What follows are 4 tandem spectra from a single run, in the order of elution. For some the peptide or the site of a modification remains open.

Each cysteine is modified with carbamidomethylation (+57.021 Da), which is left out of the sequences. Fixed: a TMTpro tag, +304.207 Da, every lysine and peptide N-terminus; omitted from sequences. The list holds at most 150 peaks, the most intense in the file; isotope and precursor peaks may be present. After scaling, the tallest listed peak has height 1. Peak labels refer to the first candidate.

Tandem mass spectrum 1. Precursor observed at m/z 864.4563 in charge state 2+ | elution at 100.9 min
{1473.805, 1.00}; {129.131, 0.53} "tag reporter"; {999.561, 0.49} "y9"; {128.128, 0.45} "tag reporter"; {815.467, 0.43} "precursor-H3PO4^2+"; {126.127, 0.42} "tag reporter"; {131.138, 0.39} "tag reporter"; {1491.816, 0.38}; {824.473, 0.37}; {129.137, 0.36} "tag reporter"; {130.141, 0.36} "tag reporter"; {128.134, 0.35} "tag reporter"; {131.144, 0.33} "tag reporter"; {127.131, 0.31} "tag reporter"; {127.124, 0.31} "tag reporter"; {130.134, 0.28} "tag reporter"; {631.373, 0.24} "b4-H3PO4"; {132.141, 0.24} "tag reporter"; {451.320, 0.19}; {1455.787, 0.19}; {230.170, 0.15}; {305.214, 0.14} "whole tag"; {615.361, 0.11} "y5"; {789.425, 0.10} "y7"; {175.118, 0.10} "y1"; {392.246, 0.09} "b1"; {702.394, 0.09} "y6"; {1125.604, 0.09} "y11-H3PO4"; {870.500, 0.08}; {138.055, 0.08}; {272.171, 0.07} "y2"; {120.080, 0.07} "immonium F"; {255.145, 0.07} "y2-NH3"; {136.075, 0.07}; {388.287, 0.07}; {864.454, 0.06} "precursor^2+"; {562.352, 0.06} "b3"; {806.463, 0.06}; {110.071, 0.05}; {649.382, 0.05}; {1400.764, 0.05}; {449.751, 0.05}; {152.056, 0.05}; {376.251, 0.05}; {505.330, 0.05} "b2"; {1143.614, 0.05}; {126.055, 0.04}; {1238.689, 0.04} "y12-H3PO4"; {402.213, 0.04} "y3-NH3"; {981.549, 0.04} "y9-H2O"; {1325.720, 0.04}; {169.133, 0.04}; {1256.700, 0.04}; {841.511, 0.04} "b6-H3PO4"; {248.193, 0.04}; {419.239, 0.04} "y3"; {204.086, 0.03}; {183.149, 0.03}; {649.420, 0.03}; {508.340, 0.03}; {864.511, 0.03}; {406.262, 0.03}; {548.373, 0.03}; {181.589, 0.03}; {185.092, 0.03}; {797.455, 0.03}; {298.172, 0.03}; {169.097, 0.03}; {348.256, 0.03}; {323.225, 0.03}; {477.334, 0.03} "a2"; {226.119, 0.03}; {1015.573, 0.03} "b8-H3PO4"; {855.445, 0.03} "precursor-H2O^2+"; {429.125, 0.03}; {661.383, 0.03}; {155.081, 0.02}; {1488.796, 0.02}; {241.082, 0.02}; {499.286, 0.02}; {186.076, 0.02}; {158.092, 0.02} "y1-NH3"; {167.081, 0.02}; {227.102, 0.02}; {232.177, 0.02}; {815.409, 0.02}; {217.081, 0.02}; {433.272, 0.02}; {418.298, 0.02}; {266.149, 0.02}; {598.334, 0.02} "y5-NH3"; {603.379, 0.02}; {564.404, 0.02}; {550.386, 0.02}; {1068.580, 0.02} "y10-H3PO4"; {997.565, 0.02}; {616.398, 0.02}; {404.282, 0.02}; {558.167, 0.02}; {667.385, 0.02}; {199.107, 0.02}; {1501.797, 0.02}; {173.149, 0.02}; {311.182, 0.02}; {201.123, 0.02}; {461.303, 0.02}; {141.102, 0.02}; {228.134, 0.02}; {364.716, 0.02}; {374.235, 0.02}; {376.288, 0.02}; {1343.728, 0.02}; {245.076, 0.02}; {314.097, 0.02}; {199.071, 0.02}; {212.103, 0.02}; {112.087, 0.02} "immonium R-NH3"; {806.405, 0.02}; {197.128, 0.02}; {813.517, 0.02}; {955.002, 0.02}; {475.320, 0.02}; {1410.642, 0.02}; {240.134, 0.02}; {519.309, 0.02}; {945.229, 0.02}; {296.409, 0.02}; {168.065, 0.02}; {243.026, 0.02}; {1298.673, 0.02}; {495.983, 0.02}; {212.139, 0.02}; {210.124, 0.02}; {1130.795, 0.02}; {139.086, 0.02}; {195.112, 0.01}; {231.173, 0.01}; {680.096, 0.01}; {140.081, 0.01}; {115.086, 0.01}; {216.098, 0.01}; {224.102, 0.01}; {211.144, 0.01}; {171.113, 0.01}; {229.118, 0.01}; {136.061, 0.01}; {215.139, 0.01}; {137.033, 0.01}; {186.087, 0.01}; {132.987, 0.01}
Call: SLGS[+79.9663]PLSSPVFPR
Estimated confidence: near certain

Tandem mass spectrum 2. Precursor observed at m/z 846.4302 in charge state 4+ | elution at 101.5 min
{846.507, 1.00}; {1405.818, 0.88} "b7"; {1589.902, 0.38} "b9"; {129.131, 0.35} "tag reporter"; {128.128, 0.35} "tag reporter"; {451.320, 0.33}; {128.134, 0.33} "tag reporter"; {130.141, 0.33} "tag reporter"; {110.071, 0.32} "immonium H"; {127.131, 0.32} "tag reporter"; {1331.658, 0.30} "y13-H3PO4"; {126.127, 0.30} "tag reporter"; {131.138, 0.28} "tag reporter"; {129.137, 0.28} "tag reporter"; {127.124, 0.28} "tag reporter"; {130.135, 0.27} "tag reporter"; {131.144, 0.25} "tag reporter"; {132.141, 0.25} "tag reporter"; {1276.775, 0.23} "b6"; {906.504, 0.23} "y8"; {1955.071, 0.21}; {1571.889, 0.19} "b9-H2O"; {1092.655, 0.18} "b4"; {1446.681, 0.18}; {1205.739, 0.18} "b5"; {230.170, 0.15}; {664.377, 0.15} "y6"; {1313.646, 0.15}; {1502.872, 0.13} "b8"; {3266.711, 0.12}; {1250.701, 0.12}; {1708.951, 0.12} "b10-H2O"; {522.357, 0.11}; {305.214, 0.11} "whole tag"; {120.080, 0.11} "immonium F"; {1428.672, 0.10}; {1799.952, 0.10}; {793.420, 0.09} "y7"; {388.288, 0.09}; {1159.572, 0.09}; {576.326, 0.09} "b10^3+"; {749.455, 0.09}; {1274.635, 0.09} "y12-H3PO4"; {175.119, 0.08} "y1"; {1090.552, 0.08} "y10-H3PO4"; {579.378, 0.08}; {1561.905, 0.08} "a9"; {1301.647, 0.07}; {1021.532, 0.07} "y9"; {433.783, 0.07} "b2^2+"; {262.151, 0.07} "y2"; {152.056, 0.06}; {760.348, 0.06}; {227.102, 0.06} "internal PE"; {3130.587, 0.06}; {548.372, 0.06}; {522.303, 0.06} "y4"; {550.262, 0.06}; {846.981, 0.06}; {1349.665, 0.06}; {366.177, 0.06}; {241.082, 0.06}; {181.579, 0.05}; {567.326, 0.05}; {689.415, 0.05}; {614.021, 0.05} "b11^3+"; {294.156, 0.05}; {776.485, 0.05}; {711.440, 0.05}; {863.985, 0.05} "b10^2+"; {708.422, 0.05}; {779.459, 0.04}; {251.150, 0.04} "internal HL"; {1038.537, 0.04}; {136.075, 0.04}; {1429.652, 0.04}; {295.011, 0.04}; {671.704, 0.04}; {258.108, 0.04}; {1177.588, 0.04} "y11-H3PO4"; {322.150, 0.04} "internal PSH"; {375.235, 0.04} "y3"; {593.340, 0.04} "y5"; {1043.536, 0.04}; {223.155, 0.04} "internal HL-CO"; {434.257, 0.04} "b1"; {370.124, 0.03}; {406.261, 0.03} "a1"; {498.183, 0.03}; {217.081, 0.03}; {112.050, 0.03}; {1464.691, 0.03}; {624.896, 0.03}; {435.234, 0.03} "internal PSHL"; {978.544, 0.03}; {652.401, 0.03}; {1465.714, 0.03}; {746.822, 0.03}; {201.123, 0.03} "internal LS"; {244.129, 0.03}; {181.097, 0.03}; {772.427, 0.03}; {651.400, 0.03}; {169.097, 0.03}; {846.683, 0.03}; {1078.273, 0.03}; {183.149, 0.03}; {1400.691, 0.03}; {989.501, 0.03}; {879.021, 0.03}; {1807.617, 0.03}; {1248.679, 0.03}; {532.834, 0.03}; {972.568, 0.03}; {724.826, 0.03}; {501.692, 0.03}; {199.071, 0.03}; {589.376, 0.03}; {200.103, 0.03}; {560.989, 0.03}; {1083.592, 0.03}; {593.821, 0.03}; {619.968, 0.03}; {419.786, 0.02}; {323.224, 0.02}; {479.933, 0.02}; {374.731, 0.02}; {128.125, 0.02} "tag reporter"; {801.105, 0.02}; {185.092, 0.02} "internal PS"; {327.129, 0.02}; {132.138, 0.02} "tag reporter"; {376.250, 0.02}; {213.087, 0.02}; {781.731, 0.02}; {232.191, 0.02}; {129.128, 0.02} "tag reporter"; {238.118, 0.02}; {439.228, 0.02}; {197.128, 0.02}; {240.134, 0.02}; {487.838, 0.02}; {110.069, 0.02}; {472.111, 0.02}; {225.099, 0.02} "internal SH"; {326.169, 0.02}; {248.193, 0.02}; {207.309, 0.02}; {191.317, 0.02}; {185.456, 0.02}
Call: EKPELAEPSHLNGPSS[+79.9663]DLEAAFLSR
Estimated confidence: likely
Next best: EKPELAEPSHLNGPS[+79.9663]SDLEAAFLSR (long shot)

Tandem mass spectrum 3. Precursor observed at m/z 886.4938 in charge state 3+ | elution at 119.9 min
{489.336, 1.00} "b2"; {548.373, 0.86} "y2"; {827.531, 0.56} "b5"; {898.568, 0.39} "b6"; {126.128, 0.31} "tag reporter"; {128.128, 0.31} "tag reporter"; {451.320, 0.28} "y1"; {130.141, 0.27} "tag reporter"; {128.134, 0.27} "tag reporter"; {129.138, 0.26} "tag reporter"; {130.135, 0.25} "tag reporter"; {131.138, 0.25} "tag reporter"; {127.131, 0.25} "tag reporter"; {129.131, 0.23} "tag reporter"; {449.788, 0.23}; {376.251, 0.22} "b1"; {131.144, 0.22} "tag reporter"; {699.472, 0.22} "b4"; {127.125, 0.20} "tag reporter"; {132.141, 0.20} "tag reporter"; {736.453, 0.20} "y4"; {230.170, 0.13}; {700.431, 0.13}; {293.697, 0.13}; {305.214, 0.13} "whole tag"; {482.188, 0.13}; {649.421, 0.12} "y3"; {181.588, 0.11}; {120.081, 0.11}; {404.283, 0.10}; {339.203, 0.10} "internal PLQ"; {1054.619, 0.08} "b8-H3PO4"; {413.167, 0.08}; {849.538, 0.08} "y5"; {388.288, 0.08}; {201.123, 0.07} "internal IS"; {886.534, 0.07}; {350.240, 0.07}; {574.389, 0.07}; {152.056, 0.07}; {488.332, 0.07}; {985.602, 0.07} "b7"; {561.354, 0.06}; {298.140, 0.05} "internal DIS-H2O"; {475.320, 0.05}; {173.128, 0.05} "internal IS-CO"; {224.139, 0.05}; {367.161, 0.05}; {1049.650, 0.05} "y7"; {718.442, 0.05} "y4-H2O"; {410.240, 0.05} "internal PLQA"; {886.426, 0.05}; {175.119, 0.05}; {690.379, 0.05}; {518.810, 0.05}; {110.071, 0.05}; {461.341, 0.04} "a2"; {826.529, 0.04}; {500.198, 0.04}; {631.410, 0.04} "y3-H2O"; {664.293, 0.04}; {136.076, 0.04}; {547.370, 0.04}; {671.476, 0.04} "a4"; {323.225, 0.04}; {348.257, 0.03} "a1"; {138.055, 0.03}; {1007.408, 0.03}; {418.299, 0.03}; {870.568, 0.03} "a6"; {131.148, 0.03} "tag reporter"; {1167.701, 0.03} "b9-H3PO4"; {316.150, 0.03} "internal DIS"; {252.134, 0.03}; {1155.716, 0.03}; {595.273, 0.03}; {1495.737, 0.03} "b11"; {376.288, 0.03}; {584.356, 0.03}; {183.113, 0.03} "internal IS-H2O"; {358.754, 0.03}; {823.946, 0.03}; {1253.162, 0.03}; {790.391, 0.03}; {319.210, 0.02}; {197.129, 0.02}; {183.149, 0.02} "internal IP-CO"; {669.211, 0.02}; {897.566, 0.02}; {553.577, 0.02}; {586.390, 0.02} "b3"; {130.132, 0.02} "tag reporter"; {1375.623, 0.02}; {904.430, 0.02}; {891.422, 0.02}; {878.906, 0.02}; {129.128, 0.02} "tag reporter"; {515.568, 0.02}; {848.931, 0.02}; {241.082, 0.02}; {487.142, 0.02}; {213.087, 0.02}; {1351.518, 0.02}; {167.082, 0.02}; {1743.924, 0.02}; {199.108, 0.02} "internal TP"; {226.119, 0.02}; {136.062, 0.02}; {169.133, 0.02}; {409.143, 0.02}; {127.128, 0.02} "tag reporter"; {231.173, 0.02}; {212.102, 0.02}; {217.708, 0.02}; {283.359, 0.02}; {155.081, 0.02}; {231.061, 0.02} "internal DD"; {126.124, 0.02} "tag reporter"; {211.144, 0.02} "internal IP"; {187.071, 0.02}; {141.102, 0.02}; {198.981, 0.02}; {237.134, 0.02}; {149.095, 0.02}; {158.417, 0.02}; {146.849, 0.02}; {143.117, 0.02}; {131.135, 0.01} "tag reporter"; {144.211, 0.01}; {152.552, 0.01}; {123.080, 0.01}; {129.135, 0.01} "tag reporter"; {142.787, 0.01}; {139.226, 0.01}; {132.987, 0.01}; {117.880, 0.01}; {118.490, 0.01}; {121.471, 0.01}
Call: AIPLQASS[+79.9663]LDDISLLSTPK
Estimated confidence: near certain

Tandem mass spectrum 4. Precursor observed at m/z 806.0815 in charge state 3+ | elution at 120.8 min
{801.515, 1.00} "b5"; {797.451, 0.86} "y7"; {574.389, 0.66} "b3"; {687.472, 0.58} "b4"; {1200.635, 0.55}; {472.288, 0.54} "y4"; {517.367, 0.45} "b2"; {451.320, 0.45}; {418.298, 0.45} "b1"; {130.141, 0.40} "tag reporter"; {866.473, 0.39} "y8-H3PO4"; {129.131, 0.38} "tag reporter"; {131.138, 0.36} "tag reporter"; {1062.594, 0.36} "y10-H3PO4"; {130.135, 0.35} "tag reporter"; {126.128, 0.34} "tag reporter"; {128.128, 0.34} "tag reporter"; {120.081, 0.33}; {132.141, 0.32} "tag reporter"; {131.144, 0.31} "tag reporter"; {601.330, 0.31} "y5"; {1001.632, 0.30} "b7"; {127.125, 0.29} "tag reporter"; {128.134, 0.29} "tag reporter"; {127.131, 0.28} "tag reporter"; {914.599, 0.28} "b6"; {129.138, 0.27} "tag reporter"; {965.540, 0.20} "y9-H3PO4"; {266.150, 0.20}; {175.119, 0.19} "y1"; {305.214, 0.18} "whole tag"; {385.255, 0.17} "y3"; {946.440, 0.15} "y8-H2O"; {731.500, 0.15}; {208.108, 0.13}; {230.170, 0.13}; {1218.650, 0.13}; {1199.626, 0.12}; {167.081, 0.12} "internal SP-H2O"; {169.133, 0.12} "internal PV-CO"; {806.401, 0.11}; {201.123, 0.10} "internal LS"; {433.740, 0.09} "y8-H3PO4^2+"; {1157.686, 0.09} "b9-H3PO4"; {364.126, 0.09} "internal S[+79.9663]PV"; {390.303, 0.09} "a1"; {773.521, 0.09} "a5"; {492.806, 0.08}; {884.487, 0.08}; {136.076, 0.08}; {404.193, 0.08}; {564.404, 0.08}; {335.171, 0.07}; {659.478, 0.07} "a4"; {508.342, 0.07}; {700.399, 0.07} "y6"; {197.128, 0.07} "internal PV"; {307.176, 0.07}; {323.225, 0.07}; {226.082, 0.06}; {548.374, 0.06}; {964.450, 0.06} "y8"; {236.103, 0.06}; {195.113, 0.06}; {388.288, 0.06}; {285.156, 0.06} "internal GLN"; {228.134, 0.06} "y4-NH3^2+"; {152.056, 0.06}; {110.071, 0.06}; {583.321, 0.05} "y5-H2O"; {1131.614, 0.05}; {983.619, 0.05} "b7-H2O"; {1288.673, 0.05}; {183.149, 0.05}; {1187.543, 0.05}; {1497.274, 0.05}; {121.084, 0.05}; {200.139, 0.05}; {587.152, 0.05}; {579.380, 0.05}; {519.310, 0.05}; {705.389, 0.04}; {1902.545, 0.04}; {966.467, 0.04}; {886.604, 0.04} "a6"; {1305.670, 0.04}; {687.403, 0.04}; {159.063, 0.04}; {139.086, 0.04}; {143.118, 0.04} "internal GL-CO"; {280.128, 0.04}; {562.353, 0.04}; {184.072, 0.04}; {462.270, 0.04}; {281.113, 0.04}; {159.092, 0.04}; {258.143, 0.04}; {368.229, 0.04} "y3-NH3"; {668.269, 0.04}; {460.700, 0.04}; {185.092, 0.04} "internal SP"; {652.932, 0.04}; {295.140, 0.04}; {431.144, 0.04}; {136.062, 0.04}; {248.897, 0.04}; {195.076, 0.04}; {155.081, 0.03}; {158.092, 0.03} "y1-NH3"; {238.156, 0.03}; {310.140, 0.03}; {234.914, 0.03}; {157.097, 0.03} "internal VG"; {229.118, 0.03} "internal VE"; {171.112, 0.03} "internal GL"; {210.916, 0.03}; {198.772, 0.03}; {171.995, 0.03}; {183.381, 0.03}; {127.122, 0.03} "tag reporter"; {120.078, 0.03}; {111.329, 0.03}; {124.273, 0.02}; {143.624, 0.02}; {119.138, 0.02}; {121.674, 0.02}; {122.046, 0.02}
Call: LVGLNLSSS[+79.9663]PVS[+79.9663]PVESPLR isolated at M+1
Estimated confidence: very likely
Next best: LVGLNLSS[+79.9663]SPVS[+79.9663]PVESPLR isolated at M+1 (long shot)

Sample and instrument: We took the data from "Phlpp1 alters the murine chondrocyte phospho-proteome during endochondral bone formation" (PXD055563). The sample originates from Mus musculus. Conditions of this sample: material: chondrocytes; extract: phosphopeptide enriched (Fe-NTA); fraction: 05. enzyme=trypsin. The spectra were recorded on Orbitrap Fusion Lumos.